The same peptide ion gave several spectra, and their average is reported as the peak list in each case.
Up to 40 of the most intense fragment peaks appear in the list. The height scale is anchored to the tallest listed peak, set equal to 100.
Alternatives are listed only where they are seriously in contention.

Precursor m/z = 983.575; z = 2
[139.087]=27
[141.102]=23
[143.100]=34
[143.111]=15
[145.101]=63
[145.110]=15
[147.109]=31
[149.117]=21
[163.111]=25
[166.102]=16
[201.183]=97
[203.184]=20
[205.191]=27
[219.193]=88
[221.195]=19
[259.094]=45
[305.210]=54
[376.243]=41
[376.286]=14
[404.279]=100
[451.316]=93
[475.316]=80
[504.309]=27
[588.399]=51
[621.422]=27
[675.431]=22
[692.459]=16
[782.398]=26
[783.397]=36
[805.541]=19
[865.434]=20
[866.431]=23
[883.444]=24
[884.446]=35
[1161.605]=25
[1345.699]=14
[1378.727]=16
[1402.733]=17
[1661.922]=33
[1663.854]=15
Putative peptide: (itraq8)-VAISGQDADLAGIK(itraq8) (prob. 0.99)
Theoretical neutral mass: 1965.1356 Da
Share of listed intensity explained: 37%
Backbone bonds with an ion: 9 of 13
Stretches of unproven order: G5-D9
Assignments:
whole tag 305.210
a1 376.286
b1 404.279
y1 451.316
b2 475.316
b3 588.399
y3 621.422
b4 675.431
y4 692.459
y5 805.541
b9 1161.605
b12 1402.733

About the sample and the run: Taxon: Escherichia coli. Note that fragmentation was by HCD.